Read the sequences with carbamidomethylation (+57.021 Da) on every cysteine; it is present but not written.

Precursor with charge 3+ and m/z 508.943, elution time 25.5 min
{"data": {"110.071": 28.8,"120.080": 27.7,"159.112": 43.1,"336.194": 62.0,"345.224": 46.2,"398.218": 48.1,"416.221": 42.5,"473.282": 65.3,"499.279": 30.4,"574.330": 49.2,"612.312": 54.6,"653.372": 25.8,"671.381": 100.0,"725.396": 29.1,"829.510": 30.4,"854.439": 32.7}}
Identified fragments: 110.07 = imm H, 120.08 = imm F, 336.19 = y6++, 345.22 = y3, 398.22 = b3, 473.28 = y4, 574.33 = y5, 612.31 = b5, 653.37 = y6-H2O, 671.38 = y6, 725.40 = b6, 854.44 = b7
Putative peptide: FIHVDIEPTQIGR (very strong)
Modifications: none
Theoretical neutral mass: 1523.8096 Da
Bonds covered: 7 of 12
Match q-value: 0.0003
Stretches of unproven order: F1-H3, V4-D5, I11-R13

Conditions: Sample details: material: biological traces on historical clothing; extract: SDS-PAGE single band, trypsin digest. Protease for the digest: trypsin. Recorded on Orbitrap Astral.